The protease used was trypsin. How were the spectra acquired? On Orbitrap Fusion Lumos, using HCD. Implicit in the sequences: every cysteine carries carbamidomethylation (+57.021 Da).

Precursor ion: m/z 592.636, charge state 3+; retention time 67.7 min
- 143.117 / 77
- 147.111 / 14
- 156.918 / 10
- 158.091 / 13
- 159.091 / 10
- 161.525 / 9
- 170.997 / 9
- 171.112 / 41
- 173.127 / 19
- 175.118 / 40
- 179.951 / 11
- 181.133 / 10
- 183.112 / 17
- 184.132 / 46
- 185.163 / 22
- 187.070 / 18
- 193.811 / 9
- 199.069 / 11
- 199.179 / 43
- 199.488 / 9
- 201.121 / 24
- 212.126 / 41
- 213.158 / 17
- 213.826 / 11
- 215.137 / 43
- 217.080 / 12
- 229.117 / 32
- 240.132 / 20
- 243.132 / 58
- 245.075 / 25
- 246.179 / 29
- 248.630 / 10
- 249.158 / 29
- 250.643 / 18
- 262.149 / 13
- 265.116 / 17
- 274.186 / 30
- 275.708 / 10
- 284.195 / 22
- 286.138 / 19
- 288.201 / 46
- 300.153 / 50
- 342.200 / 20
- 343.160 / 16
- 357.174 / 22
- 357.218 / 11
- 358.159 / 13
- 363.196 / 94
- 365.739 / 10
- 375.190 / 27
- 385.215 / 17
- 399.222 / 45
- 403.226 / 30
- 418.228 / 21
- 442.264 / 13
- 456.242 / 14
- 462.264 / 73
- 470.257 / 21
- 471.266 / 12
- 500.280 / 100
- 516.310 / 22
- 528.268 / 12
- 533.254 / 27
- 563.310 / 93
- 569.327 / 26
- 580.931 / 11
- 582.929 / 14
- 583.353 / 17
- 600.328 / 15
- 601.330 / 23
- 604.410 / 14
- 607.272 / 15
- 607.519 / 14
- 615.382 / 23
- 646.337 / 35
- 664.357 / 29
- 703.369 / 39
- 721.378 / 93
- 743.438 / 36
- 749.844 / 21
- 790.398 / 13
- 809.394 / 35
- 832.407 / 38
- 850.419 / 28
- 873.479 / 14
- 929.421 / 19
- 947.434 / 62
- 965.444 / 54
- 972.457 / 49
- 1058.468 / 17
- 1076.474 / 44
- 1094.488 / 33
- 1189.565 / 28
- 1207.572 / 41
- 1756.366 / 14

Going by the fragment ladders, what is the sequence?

From precursor m/z 592.636 and charge 3+, the neutral mass comes to 1774.886 Da.

y series | from C-terminus | start H2O + H+ (19.018):
y1 175.118: +156.100 = R
y2 262.149: +87.031 = S
y3 363.196: +101.047 = T
y4 462.264: +99.068 = V
y5 563.310: +101.046 = T
y6 664.357: +101.047 = T
y7 721.378: +57.021 = G
y8 850.419: +129.041 = E
y9 965.444: +115.025 = D
y10 1094.488: +129.044 = E
y11 1207.572: +113.084 = L/I
Subtracting the last y ion from MH+: 568.32 = an unresolved gap

We read the b series from the N-terminus, starting from a proton (1.007):
b2 171.112: +170.105 = maybe A + V, or G + L/I; order not shown
b3 284.195: +113.083 = L/I
b4 399.222: +115.027 = D
b5 470.257: +71.035 = A
b6 569.327: +99.070 = V

Combined: (170.105 Da)LDAVLEDEGTTVTSR. These steps give only the mass of each gap. Each L may be isoleucine.

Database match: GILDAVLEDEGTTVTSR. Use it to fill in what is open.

GI accounts for the 170.105 gap (calc. 170.106).
Peptide mass: 1774.895 Da (calculated).

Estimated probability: 99%
Ion assignments: {"y3": 363.196, "y5": 563.310, "y7": 721.378, "a2": 143.117, "y4": 462.264, "y9-H2O": 947.434, "y9": 965.444, "int(LDA)": 300.153, "b4": 399.222, "y10-H2O": 1076.474, "b2": 171.112, "y11": 1207.572, "y1": 175.118, "y7-H2O": 703.369, "y8-H2O": 832.407, "y10": 1094.488, "y6": 664.357, "y11-H2O": 1189.565, "y8": 850.419, "b6": 569.327, "b3": 284.195, "b5": 470.257, "int(ILD)": 342.200, "int(DAV)": 286.138, "int(LED)": 358.159, "a5": 442.264, "y1-NH3": 158.091, "y2": 262.149}